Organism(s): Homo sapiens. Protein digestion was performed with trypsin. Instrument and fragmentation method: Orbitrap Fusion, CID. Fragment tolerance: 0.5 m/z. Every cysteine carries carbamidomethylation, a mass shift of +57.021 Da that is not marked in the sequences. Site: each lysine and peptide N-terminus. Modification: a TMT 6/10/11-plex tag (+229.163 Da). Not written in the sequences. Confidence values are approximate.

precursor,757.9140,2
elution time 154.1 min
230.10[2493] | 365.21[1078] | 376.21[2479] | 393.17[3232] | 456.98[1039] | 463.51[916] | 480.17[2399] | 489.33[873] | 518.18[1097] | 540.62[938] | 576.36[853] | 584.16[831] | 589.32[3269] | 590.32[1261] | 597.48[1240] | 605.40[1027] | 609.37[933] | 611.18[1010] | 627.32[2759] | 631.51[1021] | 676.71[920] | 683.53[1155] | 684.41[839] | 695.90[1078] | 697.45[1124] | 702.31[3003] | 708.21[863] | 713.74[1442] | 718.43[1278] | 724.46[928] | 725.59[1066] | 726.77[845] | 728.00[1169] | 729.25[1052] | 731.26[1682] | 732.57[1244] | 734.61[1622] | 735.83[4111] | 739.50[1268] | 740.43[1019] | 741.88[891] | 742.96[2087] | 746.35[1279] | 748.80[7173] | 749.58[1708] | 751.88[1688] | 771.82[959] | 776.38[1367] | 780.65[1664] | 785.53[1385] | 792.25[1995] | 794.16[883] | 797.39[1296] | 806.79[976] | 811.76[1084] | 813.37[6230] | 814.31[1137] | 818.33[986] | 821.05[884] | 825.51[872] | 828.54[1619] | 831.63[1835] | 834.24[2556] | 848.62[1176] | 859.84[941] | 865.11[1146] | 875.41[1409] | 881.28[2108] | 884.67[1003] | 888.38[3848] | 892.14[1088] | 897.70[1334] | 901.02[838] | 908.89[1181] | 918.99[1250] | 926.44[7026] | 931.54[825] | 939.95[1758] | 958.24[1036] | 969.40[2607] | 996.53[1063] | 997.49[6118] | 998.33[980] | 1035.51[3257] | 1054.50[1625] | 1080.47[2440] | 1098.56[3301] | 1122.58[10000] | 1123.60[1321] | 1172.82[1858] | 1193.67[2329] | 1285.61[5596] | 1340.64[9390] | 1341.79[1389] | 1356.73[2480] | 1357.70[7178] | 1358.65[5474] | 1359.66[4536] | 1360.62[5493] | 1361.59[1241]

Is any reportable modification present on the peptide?
The answer is no.

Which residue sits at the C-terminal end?
Residue: arginine (R).

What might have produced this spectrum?
YSFWLATIER (confidence 0.99)

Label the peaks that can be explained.
518.18 [y(4)+], 589.32 [y(5)+], 702.31 [y(6)+], 888.38 [y(7)+], 1035.51 [y(8)+], 1122.58 [y(9)+], 393.17 [b(1)+], 480.17 [b(2)+], 627.32 [b(3)+], 813.37 [b(4)+], 926.44 [b(5)+], 997.49 [b(6)+], 1098.56 [b(7)+], 1340.64 [b(9)+], 609.37 [b(3)-H2O+], 1080.47 [b(7)-H2O+], 1193.67 [b(8)-H2O+], 365.21 [a(1)+], 748.80 [parent-H2O++], 590.32 [y(5)+ isotope], 814.31 [b(4)+ isotope], 998.33 [b(6)+ isotope], 1123.60 [y(9)+ isotope], 1341.79 [b(9)+ isotope]